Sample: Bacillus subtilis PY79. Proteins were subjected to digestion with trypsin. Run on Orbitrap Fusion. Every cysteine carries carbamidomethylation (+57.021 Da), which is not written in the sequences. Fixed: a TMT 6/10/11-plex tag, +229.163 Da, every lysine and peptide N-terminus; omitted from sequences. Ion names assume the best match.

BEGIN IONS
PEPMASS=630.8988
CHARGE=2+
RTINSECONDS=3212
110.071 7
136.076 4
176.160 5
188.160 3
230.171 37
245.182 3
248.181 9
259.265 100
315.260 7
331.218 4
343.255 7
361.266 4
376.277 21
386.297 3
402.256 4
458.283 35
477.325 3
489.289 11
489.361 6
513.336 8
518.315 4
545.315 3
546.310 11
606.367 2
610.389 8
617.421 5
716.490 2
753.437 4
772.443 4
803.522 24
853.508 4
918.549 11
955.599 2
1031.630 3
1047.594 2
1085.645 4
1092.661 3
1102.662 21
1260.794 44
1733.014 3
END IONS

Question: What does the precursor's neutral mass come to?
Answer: A neutral mass of 1259.783 Da follows from (m/z − 1.00728) × 2.

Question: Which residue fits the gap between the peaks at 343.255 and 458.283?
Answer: The gap comes to 115.028. The residue that fits is asparagine (N) with deamidation, residue mass 115.027.

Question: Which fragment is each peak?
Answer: 376.277 -> y1+ +K | 489.361 -> y2+ +L | 617.421 -> y3+ +Q | 716.490 -> y4+ +V | 803.522 -> y5+ +S | 918.549 -> y6+ +N(deam) | 343.255 -> b1+ +L | 458.283 -> b2+ +N(deam) | 545.315 -> b3+ +S | 772.443 -> b5+ +VQ | 315.260 -> a1+ | 1260.794 -> parent+ | 230.171 -> whole tag

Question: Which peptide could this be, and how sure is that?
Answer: LN(deam)SVQLK
Posterior probability: 99%
Also possible: n/a

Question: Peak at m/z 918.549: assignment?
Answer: Peak m/z 918.549 -> y6+: the last 6 residues (NSVQLK), charge 1+.

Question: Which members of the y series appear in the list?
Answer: y1, y2, y3, y4, y5 and y6.